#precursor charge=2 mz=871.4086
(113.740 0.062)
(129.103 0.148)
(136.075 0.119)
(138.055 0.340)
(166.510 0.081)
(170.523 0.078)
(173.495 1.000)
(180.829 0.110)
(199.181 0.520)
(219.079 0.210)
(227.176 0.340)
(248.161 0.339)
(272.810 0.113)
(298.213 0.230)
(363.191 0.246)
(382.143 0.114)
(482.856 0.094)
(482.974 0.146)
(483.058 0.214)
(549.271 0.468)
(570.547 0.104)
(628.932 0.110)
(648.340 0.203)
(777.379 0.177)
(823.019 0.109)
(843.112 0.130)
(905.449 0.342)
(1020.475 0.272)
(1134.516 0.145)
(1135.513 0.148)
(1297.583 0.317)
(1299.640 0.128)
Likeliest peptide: LIAM[Oxidation]YNDGAEVWDTK - very high, 99%
Error: -0.1 ppm; Matched intensity: 58%; Protein: WD repeat-containing protein 11 (WDR11, Q9BZH6); Position in protein: 766-780; Protein's organism: Homo sapiens
Marked peaks: y1-H2O+ = 129.103, imm(Y) = 136.075, a2+ = 199.181, b2+ = 227.176, y2+ = 248.161, b3+ = 298.213, y3+ = 363.191, int. AM[Oxidation]Y = 382.143, y4+ = 549.271, y5+ = 648.340, y6+ = 777.379, y8+ = 905.449, y9+ = 1020.475, y10+ = 1134.516, y10+ isotope = 1135.513, y11+ = 1297.583

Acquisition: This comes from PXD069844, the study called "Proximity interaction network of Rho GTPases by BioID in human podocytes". The biological source of the sample is Homo sapiens. Recorded for this sample: material: immortalized podocytes, streptavidin pulldown; treatment: BioID bait Cdc42; genotype: wild type. Proteins were digested with trypsin. The instrument used was Orbitrap Fusion.